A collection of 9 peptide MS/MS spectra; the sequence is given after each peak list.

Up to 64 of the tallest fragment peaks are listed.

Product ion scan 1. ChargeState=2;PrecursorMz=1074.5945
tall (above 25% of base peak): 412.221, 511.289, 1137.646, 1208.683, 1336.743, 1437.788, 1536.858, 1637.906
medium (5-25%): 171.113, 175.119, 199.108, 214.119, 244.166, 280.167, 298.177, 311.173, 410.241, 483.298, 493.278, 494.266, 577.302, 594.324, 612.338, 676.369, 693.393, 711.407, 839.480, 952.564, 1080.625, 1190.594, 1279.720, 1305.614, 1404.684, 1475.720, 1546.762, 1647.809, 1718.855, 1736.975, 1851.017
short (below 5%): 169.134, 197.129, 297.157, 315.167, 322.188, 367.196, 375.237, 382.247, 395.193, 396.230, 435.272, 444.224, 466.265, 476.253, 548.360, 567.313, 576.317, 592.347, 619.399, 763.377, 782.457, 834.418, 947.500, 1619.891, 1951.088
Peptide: TPVNVTVTGAAGQIGYALLFR
Confidence: near certain
Theoretical neutral mass: 2147.1739 Da; Intensity explained: 85%; Cleavages seen: 19 of 20; Taxon: Streptomyces rimosus; Residues the ladder does not order: T1-P2
Explained peaks:
m/z 169.134: int PV-CO
m/z 171.113: a2
m/z 175.119: y1
m/z 197.129: int PV
m/z 199.108: b2
m/z 214.119: int VN
m/z 280.167: b3-H2O
m/z 297.157: int NVT-H2O
m/z 298.177: b3
m/z 311.173: int PVN
m/z 315.167: int NVT
m/z 322.188: y2
m/z 395.193: b4-NH3
m/z 410.241: int PVNV
m/z 412.221: b4
m/z 435.272: y3
m/z 483.298: a5
m/z 493.278: b5-H2O
m/z 494.266: b5-NH3
m/z 511.289: b5
m/z 548.360: y4
m/z 594.324: b6-H2O
m/z 612.338: b6
m/z 619.399: y5
m/z 693.393: b7-H2O
m/z 711.407: b7
m/z 782.457: y6
m/z 839.480: y7
m/z 952.564: y8
m/z 1080.625: y9
m/z 1137.646: y10
m/z 1208.683: y11
m/z 1279.720: y12
m/z 1336.743: y13
m/z 1437.788: y14
m/z 1536.858: y15
m/z 1619.891: y16-H2O
m/z 1637.906: y16
m/z 1736.975: y17
m/z 1851.017: y18

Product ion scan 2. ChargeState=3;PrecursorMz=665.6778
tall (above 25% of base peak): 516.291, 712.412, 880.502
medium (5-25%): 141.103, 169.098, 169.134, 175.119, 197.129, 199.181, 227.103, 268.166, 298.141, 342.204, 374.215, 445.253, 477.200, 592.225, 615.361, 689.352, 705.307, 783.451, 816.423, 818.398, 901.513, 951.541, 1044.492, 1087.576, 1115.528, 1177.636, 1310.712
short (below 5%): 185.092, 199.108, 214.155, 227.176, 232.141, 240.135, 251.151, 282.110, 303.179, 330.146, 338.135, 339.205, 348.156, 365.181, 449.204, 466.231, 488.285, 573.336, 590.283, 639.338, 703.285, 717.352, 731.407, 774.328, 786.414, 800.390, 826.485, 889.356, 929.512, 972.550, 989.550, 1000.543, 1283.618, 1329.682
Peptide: LLDPSYEPEAPAPVAAAAGR
Confidence: near certain
Theoretical neutral mass: 1994.0109 Da; Intensity explained: 79%; Cleavages seen: 15 of 19; Taxon: Streptomyces rimosus; Residues the ladder does not order: P4-Y6, P8-E9
Explained peaks:
m/z 141.103: int AP-CO
m/z 169.098: int AP
m/z 169.134: int PV-CO
m/z 175.119: y1
m/z 185.092: int PS
m/z 197.129: int PV
m/z 199.108: int EP-CO
m/z 199.181: a2
m/z 227.103: int EP
m/z 227.176: b2
m/z 232.141: y2
m/z 240.135: int APA
m/z 268.166: int APV
m/z 298.141: int PEA
m/z 303.179: y3
m/z 330.146: int PSY-H2O
m/z 339.205: int APVA
m/z 342.204: b3
m/z 348.156: int PSY
m/z 374.215: y4
m/z 445.253: y5
m/z 466.231: int PEAPA
m/z 477.200: int PSYE
m/z 516.291: y6
m/z 615.361: y7
m/z 689.352: b6
m/z 712.412: y8
m/z 783.451: y9
m/z 800.390: b7-H2O
m/z 818.398: b7
m/z 880.502: y10
m/z 951.541: y11
m/z 1044.492: b9
m/z 1115.528: b10
m/z 1177.636: y13
m/z 1283.618: b12

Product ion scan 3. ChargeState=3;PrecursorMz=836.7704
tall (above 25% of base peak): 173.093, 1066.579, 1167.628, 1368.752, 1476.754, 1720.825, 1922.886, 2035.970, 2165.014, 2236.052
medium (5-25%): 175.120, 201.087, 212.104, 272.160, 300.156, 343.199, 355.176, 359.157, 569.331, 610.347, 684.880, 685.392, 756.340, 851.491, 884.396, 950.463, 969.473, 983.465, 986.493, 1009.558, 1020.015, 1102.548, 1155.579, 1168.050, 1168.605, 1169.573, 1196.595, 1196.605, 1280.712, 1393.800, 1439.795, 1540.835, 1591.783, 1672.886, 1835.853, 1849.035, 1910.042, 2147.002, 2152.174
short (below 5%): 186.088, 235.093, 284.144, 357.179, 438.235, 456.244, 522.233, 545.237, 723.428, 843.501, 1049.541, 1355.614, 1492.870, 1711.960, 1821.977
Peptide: GTAEWDPTGTVLITGGTGALGAHVAR
Confidence: very likely
Theoretical neutral mass: 2507.2769 Da; Intensity explained: 25%; Cleavages seen: 13 of 25; Taxon: Streptomyces rimosus; Residues the ladder does not order: G1-E4, P7-T10, G16-T17, G18-A19, G21-A25
Explained peaks:
m/z 175.120: y1
m/z 212.104: b3-H2O
m/z 272.160: int ITG
m/z 343.199: int TGAL
m/z 357.179: int PTGT
m/z 359.157: b4
m/z 456.244: int PTGTV
m/z 545.237: b5
m/z 569.331: int PTGTVL
m/z 610.347: y6
m/z 723.428: y7
m/z 851.491: y9
m/z 1009.558: y11
m/z 1066.579: y12
m/z 1167.628: y13
m/z 1280.712: y14
m/z 1393.800: y15
m/z 1492.870: y16
m/z 1849.035: y20

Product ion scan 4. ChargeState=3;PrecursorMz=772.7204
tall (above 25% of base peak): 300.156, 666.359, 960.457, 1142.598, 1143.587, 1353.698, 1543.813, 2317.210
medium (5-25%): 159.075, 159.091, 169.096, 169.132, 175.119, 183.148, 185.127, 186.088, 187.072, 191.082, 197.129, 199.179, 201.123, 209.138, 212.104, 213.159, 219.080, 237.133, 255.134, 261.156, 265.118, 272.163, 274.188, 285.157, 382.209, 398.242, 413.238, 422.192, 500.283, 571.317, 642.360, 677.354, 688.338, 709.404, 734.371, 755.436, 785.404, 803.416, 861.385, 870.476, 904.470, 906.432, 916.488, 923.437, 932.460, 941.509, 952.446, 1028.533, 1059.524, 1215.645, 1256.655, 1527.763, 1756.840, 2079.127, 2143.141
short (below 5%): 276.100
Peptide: DALIFAM[+15.9949]ANPNPEIHPDVAHK
Confidence: near certain
Theoretical neutral mass: 2315.1369 Da; Intensity explained: 35%; Cleavages seen: 12 of 20; Taxon: Streptomyces rimosus; Residues the ladder does not order: D1-A2, A6-A8, P12-E13, D17-K21
Explained peaks:
m/z 159.075: a2
m/z 187.072: b2
m/z 272.163: a3
m/z 285.157: y5(2+)
m/z 300.156: b3
m/z 413.238: b4
m/z 666.359: y6
m/z 677.354: y12(2+)
m/z 688.338: int PNPEIH
m/z 734.371: y13(2+)
m/z 785.404: y7-H2O
m/z 803.416: y7
m/z 916.488: y8
m/z 923.437: b17-NH3(2+)
m/z 952.446: y17(2+)
m/z 1028.533: y9-NH3
m/z 1142.598: y10
m/z 1256.655: y11
m/z 1353.698: y12
m/z 1756.840: y16

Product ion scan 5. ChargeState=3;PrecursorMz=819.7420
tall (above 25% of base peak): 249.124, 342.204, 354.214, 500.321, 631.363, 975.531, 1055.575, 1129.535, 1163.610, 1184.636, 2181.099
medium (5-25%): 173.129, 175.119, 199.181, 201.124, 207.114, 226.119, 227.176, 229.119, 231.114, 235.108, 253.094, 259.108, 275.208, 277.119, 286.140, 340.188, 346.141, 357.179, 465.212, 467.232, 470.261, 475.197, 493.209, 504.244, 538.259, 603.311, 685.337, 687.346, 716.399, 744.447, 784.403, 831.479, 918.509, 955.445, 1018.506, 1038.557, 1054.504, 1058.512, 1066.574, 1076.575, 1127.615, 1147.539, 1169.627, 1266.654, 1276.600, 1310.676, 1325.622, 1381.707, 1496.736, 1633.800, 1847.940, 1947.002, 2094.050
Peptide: EFSFVTLHDAFSTGSSIMPQKK
Confidence: near certain
Theoretical neutral mass: 2456.2046 Da; Intensity explained: 59%; Cleavages seen: 17 of 21; Taxon: Streptomyces rimosus; Residues the ladder does not order: E1-F2, T6-L7, P19-Q20
Explained peaks:
m/z 173.129: int VT-CO
m/z 201.124: int VT
m/z 207.114: int FS-CO
m/z 226.119: int PQ
m/z 235.108: int FS
m/z 249.124: a2
m/z 253.094: int HD
m/z 259.108: b2-H2O
m/z 275.208: y2
m/z 277.119: b2
m/z 346.141: b3-H2O
m/z 354.214: int PQK
m/z 493.209: b4-H2O
m/z 500.321: y4
m/z 631.363: y5
m/z 744.447: y6
m/z 831.479: y7
m/z 918.509: y8
m/z 975.531: y9
m/z 1058.512: b9-H2O
m/z 1076.575: y10
m/z 1129.535: b10-H2O
m/z 1147.539: b10
m/z 1163.610: y11
m/z 1276.600: b11-H2O
m/z 1310.676: y12
m/z 1381.707: y13
m/z 1496.736: y14
m/z 1633.800: y15
m/z 1847.940: y17
m/z 1947.002: y18
m/z 2094.050: y19
m/z 2181.099: y20

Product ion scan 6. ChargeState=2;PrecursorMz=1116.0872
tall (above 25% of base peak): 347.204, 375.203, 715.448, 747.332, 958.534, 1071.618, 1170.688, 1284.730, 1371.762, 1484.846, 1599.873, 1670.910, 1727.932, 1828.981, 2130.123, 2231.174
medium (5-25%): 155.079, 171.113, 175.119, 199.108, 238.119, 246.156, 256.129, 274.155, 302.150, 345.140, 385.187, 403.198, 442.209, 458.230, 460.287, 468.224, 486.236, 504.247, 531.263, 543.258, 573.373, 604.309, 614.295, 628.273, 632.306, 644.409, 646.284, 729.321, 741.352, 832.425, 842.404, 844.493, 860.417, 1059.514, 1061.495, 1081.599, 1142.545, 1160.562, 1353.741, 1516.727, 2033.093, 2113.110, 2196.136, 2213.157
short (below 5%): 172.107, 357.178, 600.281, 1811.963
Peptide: TPGFTGADLSNVLNEAALLTAR
Confidence: near certain
Theoretical neutral mass: 2230.1594 Da; Intensity explained: 90%; Cleavages seen: 21 of 21; Taxon: Streptomyces rimosus; Residues the ladder does not order: none
Explained peaks:
m/z 171.113: a2
m/z 175.119: y1
m/z 199.108: b2
m/z 238.119: b3-H2O
m/z 246.156: y2
m/z 256.129: b3
m/z 302.150: int PGF
m/z 345.140: int TGAD
m/z 347.204: y3
m/z 357.178: int LNE
m/z 375.203: a4
m/z 385.187: b4-H2O
m/z 403.198: b4
m/z 460.287: y4
m/z 486.236: b5-H2O
m/z 504.247: b5
m/z 543.258: b6-H2O
m/z 573.373: y5
m/z 604.309: a7
m/z 614.295: b7-H2O
m/z 632.306: b7
m/z 644.409: y6
m/z 715.448: y7
m/z 729.321: b8-H2O
m/z 747.332: b8
m/z 832.425: a9
m/z 842.404: b9-H2O
m/z 844.493: y8
m/z 860.417: b9
m/z 958.534: y9
m/z 1061.495: b11
m/z 1071.618: y10
m/z 1142.545: b12-H2O
m/z 1160.562: b12
m/z 1170.688: y11
m/z 1284.730: y12
m/z 1353.741: y13-H2O
m/z 1371.762: y13
m/z 1484.846: y14
m/z 1516.727: b15
m/z 1599.873: y15
m/z 1670.910: y16
m/z 1727.932: y17
m/z 1811.963: y18-NH3
m/z 1828.981: y18
m/z 2113.110: y21-NH3
m/z 2130.123: y21
m/z 2231.174: prec

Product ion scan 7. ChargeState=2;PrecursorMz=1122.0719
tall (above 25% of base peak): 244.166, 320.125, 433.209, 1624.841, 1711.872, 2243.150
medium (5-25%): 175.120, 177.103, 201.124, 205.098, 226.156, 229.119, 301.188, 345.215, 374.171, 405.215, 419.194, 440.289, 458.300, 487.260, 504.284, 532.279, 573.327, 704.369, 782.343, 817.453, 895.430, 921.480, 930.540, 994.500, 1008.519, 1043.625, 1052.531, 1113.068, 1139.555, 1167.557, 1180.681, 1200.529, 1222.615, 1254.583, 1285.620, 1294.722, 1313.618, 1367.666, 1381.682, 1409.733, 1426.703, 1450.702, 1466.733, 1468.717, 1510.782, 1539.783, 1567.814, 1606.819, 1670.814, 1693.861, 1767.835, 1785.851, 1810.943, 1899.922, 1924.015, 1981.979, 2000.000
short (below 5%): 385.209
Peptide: GFDLVSGGTDNHLILMDLTPK
Confidence: near certain
Theoretical neutral mass: 2242.1304 Da; Intensity explained: 81%; Cleavages seen: 17 of 20; Taxon: Streptomyces rimosus; Residues the ladder does not order: G1-F2, T9-D10, P20-K21
Explained peaks:
m/z 177.103: a2
m/z 201.124: int DL-CO
m/z 205.098: b2
m/z 226.156: y2-H2O
m/z 229.119: int DL
m/z 244.166: y2
m/z 320.125: b3
m/z 345.215: y3
m/z 405.215: a4
m/z 433.209: b4
m/z 440.289: y4-H2O
m/z 458.300: y4
m/z 504.284: a5
m/z 532.279: b5
m/z 573.327: y5
m/z 704.369: y6
m/z 817.453: y7
m/z 930.540: y8
m/z 1043.625: y9
m/z 1113.068: prec-H2O(2+)
m/z 1180.681: y10
m/z 1200.529: b12
m/z 1285.620: a13
m/z 1294.722: y11
m/z 1313.618: b13
m/z 1426.703: b14
m/z 1510.782: y13
m/z 1539.783: b15
m/z 1567.814: y14
m/z 1606.819: y15-H2O
m/z 1624.841: y15
m/z 1670.814: b16
m/z 1693.861: y16-H2O
m/z 1711.872: y16
m/z 1767.835: b17-H2O
m/z 1785.851: b17
m/z 1810.943: y17
m/z 1924.015: y18
m/z 1981.979: b19-H2O
m/z 2000.000: b19
m/z 2243.150: prec

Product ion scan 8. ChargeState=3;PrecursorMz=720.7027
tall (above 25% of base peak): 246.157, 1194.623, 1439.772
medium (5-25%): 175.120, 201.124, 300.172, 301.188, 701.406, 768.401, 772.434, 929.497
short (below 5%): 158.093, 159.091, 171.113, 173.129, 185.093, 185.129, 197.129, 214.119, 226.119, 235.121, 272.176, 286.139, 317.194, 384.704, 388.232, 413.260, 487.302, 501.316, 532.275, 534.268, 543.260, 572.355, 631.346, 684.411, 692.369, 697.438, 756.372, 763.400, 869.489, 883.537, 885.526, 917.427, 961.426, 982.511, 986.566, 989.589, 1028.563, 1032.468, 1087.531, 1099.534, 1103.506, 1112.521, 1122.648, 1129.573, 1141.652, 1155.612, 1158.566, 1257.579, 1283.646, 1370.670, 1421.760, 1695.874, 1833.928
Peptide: AAAGTAEEPYAAATLAEALAAAR
Confidence: near certain
Theoretical neutral mass: 2159.0859 Da; Intensity explained: 24%; Cleavages seen: 13 of 22; Taxon: Streptomyces rimosus; Residues the ladder does not order: G4-Y10, A16-E17
Explained peaks:
m/z 158.093: y1-NH3
m/z 175.120: y1
m/z 214.119: b3
m/z 246.157: y2
m/z 317.194: y3
m/z 388.232: y4
m/z 501.316: y5
m/z 572.355: y6
m/z 772.434: y8
m/z 885.526: y9
m/z 961.426: b10
m/z 986.566: y10
m/z 1032.468: b11
m/z 1103.506: b12
m/z 1257.579: b14-H2O
m/z 1370.670: b15-H2O

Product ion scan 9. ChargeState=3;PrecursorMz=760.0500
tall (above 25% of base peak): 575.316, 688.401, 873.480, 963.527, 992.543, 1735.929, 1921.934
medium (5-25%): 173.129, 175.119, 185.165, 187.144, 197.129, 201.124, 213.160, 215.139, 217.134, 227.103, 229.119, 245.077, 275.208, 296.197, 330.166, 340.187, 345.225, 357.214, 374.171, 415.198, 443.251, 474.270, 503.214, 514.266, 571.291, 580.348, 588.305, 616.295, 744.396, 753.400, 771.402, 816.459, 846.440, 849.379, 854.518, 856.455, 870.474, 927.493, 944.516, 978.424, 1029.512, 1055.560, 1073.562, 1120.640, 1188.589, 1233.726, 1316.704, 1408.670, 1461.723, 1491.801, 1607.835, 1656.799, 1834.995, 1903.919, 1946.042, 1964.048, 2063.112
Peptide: LVGSPPGYVGYDEAGQLTEAVR
Confidence: near certain
Theoretical neutral mass: 2277.1277 Da; Intensity explained: 39%; Cleavages seen: 15 of 21; Taxon: Streptomyces rimosus; Residues the ladder does not order: L1-V2, G3-S4, P5-Y8, A20-V21
Explained peaks:
m/z 175.119: y1
m/z 185.165: a2
m/z 213.160: b2
m/z 345.225: y3
m/z 357.214: b4
m/z 415.198: int PPGY
m/z 474.270: y4
m/z 514.266: int PPGYV
m/z 571.291: int PPGYVG
m/z 575.316: y5
m/z 688.401: y6
m/z 753.400: b8-H2O
m/z 771.402: b8
m/z 816.459: y7
m/z 856.455: y8-NH3
m/z 870.474: b9
m/z 873.480: y8
m/z 927.493: b10
m/z 944.516: y9
m/z 1073.562: y10
m/z 1188.589: y11
m/z 1408.670: y13
m/z 1903.919: y18-H2O
m/z 1921.934: y18

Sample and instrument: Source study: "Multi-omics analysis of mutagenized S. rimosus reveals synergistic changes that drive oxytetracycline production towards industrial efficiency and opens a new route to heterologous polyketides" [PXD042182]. The biological material was derived from Streptomyces rimosus subsp. rimosus. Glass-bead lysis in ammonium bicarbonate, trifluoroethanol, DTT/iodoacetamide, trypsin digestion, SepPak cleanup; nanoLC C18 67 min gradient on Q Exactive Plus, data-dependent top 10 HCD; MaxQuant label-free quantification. Digestion of the proteins employed trypsin. The software merged each recognised isotope cluster into one peak at charge 1.